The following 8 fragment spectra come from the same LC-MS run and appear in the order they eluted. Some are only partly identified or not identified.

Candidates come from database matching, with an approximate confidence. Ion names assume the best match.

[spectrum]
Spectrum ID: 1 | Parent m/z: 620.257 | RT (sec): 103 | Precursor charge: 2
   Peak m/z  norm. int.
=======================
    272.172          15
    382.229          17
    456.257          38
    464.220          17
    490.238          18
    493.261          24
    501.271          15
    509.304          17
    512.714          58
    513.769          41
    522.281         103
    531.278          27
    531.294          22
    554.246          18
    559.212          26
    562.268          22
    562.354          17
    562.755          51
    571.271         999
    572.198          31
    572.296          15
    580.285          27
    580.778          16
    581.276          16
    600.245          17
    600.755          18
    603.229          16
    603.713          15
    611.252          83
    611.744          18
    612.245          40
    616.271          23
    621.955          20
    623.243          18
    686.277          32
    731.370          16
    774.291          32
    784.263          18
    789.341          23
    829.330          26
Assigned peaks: 272.172 = y2; 382.229 = b3-98; 456.257 = y4; 571.271 = precursor-98^2+; 600.245 = b4-17; 611.252 = precursor-18^2+; 611.744 = precursor-17^2+; 623.243 = y5; 686.277 = b5-98; 784.263 = b5; 829.330 = y7-98
Proposed peptides:
* RRS(ph)HS(ph)PSPR - 0.98
Molecular formula: C43H76N20O19P2; Calculated mass: 1238.5071 Da; Species: Homo sapiens; Observed mass: 1238.499 Da

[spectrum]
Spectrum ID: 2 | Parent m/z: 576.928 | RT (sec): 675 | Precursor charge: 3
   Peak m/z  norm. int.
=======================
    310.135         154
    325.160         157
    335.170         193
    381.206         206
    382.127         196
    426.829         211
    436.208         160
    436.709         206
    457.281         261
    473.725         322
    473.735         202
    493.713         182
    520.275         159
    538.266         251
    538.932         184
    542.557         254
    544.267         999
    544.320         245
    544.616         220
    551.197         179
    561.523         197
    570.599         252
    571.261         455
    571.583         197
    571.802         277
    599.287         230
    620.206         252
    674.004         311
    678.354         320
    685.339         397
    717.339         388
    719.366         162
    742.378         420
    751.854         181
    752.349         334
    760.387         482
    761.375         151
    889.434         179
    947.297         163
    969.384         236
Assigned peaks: 436.208 = b9-98^2+; 436.709 = y8-17^2+; 457.281 = y4; 473.735 = y9^2+; 544.267 = precursor-98^3+; 544.320 = y5; 571.261 = precursor-17^3+; 685.339 = b7-98; 717.339 = y14^2+; 742.378 = b8-98; 751.854 = y15-98^2+; 760.387 = y7; 889.434 = y8; 969.384 = b9
Proposed peptides:
* KS(ph)LGSTEGESESRPGK - 0.75
* KSLGS(ph)TEGESESRPGK - 0.10
Species: Homo sapiens; Observed mass: 1727.762 Da

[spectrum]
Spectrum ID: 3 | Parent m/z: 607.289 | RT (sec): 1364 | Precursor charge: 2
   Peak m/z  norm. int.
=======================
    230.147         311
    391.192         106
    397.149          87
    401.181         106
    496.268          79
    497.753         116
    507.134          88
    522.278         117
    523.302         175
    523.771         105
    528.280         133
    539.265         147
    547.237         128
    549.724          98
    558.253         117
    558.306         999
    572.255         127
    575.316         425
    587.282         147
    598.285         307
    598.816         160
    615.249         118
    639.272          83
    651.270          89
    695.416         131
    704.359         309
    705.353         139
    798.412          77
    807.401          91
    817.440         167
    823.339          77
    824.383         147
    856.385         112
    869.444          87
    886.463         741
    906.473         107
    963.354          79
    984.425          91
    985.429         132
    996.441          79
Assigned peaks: 230.147 = b2; 397.149 = b3; 558.306 = precursor-98^2+; 575.316 = y5; 598.285 = precursor-18^2+; 639.272 = b5; 704.359 = y6; 817.440 = y7; 886.463 = y8-98; 984.425 = y8
Proposed peptides:
* TKS(ph)LEITGER - 0.90
Molecular formula: C47H85N14O21P; Calculated mass: 1212.5751 Da; Species: Homo sapiens; Observed mass: 1212.563 Da

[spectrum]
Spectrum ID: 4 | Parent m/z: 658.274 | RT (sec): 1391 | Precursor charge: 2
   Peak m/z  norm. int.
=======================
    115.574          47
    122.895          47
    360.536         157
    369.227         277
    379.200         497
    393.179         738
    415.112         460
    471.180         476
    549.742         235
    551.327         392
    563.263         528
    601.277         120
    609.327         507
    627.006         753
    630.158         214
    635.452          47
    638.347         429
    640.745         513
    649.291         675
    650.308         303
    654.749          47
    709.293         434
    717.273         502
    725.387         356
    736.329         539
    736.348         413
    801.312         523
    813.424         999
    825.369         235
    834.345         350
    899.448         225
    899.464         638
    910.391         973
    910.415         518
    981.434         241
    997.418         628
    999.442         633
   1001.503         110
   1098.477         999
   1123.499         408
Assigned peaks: 369.227 = y3; 549.742 = y10^2+; 551.327 = y5-98; 725.387 = y7-98; 736.348 = y6; 899.464 = y9-98; 910.391 = y8; 997.418 = y9; 1098.477 = y10
Proposed peptides:
* GC(cam)TSSSSLS(ph)PPR - 0.98
Molecular formula: C48H83N16O23PS; Calculated mass: 1314.5275 Da; Species: Homo sapiens; Observed mass: 1314.533 Da

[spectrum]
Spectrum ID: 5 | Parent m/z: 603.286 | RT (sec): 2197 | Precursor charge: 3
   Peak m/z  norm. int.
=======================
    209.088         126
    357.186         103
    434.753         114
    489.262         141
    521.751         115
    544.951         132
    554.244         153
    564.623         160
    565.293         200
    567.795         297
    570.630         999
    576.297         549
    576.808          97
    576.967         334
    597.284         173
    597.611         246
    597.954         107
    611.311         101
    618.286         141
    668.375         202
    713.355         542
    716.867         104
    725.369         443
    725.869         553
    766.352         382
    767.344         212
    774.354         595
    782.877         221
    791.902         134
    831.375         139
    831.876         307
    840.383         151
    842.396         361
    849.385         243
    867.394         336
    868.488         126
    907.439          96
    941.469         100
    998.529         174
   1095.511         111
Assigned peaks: 357.186 = y6^2+; 434.753 = b8-98^2+; 489.262 = y4; 567.795 = b10-98^2+; 570.630 = precursor-98^3+; 576.297 = y5; 597.284 = precursor-18^3+; 597.611 = precursor-17^3+; 611.311 = b11-98^2+; 668.375 = b6-98; 713.355 = y6; 725.369 = b13-98^2+; 725.869 = b13-98^2+ iso1; 766.352 = b6; 774.354 = b13^2+; 831.375 = b14^2+; 842.396 = y7; 849.385 = b7-18; 867.394 = b7; 868.488 = b8-98; 941.469 = y8; 1095.511 = b9
Proposed peptides:
* LRLS(ph)TDTVEHSLDNK - 0.80
* LRLST(ph)DTVEHSLDNK - 0.20
Species: Homo sapiens; Observed mass: 1806.836 Da

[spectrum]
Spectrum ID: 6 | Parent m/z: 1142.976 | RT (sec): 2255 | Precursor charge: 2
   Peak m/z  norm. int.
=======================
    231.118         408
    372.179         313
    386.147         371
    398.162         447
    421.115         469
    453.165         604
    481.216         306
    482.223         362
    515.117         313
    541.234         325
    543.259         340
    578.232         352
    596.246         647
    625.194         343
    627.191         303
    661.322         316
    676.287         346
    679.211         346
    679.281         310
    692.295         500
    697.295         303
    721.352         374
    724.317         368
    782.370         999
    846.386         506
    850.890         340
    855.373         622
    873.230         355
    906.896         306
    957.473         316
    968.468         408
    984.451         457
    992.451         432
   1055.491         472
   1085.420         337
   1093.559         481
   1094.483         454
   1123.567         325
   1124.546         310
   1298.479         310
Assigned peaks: 625.194 = b5; 782.370 = y8; 968.468 = y10; 1055.491 = y11
Proposed peptides:
* S(ph)SPC(cam)LSTASQMSSVSM(ox)ASGSVK - 0.35
* SS(ph)PC(cam)LSTASQMSSVSM(ox)ASGSVK - 0.10
* SSPC(cam)LSTAS(ph)QMSSVSM(ox)ASGSVK - 0.05
* SSPC(cam)LS(ph)TASQMSSVSM(ox)ASGSVK - 0.05
Observed mass: 2283.937 Da

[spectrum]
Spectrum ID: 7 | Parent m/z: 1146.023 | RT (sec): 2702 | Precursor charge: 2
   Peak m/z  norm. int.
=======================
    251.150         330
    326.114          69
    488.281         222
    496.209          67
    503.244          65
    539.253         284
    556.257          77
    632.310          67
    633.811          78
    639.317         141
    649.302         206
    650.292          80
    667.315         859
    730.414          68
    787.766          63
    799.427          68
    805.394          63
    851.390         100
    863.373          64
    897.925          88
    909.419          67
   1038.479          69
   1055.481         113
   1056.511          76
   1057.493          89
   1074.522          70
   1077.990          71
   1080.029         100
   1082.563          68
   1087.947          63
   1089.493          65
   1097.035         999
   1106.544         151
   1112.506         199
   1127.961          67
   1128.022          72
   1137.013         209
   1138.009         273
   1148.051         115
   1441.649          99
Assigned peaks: 251.150 = b2; 488.281 = y4; 539.253 = b5; 639.317 = a6; 649.302 = b6-18; 650.292 = b6-17; 667.315 = b6; 730.414 = y6; 799.427 = y7-98; 851.390 = b8; 1055.481 = b10; 1097.035 = precursor-98^2+; 1112.506 = b11; 1137.013 = precursor-18^2+
Proposed peptides:
* HLNSSQPSGFGPANS(ph)LEDVVR - 0.90
Molecular formula: C94H148N29O36P; Calculated mass: 2290.0379 Da; Species: Homo sapiens; Observed mass: 2290.031 Da

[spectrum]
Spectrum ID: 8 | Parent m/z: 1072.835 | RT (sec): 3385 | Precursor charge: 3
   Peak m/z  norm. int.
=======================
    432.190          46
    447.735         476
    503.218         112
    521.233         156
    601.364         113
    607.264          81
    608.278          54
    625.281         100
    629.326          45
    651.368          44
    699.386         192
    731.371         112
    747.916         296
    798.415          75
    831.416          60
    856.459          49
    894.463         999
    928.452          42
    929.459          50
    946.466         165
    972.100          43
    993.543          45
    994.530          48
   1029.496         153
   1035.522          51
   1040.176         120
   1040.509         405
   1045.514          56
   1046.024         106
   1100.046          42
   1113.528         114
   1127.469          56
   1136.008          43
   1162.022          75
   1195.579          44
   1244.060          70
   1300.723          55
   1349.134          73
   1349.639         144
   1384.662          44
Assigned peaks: 432.190 = b5-18; 447.735 = y8^2+; 503.218 = b6-18; 521.233 = b6; 601.364 = int(PPPPLV); 629.326 = y5; 699.386 = y13^2+; 731.371 = b8; 747.916 = y14^2+; 831.416 = y15^2+; 894.463 = y8; 928.452 = b10-18; 929.459 = b10-18 iso1; 946.466 = b10; 993.543 = y9; 1029.496 = b11-98; 1040.176 = precursor-98^3+; 1040.509 = precursor-98^3+ iso1; 1045.514 = y19^2+; 1046.024 = y19^2+ iso1; 1127.469 = b11; 1136.008 = y20^2+; 1300.723 = y12
Proposed peptides:
* ASGSFAPISQT(ph)PPSFS(ph)PPPPLVPPAPEDLR - 0.70
* ASGSFAPIS(ph)QTPPSFS(ph)PPPPLVPPAPEDLR - 0.15
Species: Homo sapiens; Observed mass: 3215.483 Da

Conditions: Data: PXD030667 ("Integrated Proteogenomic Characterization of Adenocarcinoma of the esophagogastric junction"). The biological material was derived from Homo sapiens. Tissue ground in liquid nitrogen, Triton X-100 lysis, TCA precipitation, trypsin digestion; IMAC phosphopeptide enrichment for phosphoproteome; nanoElute nanoLC on 25 cm C18 column, timsTOF Pro in PASEF mode. Protein cleavage by trypsin.